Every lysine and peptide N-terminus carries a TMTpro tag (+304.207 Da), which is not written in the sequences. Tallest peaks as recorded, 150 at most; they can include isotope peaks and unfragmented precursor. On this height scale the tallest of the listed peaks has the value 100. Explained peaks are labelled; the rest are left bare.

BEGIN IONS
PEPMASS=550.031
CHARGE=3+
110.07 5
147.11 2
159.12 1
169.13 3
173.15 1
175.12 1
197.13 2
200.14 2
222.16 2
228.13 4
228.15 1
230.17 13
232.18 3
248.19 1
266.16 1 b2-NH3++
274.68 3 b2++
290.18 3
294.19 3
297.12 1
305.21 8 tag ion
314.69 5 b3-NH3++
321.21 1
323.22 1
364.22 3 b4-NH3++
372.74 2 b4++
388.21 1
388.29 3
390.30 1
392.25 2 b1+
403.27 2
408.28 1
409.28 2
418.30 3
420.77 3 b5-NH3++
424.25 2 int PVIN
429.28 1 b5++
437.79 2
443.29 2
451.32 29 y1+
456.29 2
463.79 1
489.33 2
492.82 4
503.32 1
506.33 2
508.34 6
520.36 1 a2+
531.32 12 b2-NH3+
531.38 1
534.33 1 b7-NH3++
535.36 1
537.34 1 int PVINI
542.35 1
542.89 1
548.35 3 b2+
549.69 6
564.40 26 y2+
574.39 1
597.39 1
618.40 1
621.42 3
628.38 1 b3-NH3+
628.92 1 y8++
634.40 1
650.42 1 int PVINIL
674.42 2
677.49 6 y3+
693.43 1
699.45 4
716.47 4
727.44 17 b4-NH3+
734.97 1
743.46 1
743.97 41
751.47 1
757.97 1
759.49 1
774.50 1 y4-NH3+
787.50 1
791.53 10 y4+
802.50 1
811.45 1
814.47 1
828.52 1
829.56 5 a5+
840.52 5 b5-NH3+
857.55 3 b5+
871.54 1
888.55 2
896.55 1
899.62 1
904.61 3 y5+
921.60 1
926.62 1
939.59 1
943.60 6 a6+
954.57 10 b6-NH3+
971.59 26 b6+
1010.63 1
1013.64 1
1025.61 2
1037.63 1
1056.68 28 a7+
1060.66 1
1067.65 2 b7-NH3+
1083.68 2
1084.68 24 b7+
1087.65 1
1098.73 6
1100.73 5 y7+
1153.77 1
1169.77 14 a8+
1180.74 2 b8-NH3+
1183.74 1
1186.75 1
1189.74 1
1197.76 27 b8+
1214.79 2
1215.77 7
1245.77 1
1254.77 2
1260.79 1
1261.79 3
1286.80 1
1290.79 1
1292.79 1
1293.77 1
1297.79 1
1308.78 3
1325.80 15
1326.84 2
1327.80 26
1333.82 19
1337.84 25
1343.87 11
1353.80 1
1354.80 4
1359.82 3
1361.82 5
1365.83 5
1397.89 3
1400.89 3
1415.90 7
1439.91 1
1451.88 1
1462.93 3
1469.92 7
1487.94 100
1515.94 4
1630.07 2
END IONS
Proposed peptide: SRPVINILK [99%]
Elemental formula: C63[13C]14H136N16[15N]4O18 | Matched intensity: 39% | Bonds covered: 7 of 8 | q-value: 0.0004 | Precursor neutral mass: 1647.071 Da

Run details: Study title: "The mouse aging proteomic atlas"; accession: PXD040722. Source species: Mus musculus. Conditions of this sample: strain: C57BL/6J; genotype: wild type; mixed in run: ages 6, 15, 24 and 30 months. Proteins were cut into peptides with trypsin. Spectra were acquired on Orbitrap Fusion Lumos.